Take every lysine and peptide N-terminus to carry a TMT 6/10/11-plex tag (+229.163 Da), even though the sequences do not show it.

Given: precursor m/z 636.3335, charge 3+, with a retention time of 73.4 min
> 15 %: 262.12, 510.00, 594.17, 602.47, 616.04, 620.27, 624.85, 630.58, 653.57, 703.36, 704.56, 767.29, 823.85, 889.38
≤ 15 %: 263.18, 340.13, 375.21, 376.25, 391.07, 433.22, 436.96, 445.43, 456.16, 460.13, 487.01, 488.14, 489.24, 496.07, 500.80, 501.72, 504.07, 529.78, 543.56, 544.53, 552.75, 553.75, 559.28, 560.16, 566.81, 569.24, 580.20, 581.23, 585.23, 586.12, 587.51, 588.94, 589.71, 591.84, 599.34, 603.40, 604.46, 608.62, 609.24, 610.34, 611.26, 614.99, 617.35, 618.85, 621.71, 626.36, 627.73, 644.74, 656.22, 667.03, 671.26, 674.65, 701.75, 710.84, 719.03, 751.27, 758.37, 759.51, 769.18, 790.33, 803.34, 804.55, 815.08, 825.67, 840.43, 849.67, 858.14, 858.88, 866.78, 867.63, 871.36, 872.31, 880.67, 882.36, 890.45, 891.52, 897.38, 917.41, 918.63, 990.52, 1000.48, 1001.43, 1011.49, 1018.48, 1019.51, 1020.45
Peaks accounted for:
m/z 262.12: y2 +SR
m/z 375.21: y3 +L
m/z 602.47: y5 +NL
m/z 703.36: y6 +T
m/z 889.38: y7 +W
m/z 445.43: y7++
m/z 990.52: y8 +T
m/z 552.75: y9++ +N
m/z 617.35: y10++ +E
m/z 559.28: b3 +VMV
m/z 803.34: b5 +DE
m/z 917.41: b6 +N
m/z 1018.48: b7 +T
m/z 510.00: b7++
m/z 653.57: b9++ +WT
m/z 767.29: b11++ +NL
m/z 823.85: b12++ +L
m/z 1000.48: b7-H2O
m/z 758.37: b11-H2O++ or b11-NH3++
m/z 630.58: prec-H2O+++
m/z 603.40: y5 iso1
m/z 890.45: y7 iso1
m/z 1019.51: b7 iso1
Ranked matches:
1. VMVDENTWTNLLSR | 0.99
Share of listed intensity explained: 49%; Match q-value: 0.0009; Source protein: Centrosomal protein of 44 kDa (CEP44, Q9C0F1); Precursor neutral mass: 1905.979 Da; Residues the ladder does not order: V1-V3, N10-L11, S13-R14

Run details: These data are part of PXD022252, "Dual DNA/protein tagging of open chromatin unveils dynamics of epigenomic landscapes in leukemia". Organism of origin: Homo sapiens. Sample details: material: nuclear lysate; extract: streptavidin enrichment of biotin-tagged chromatin proteins. The protease used was trypsin. Instrument = LTQ Orbitrap; fragmentation = CID. Low-resolution MS/MS; allow 0.5 m/z on fragment masses.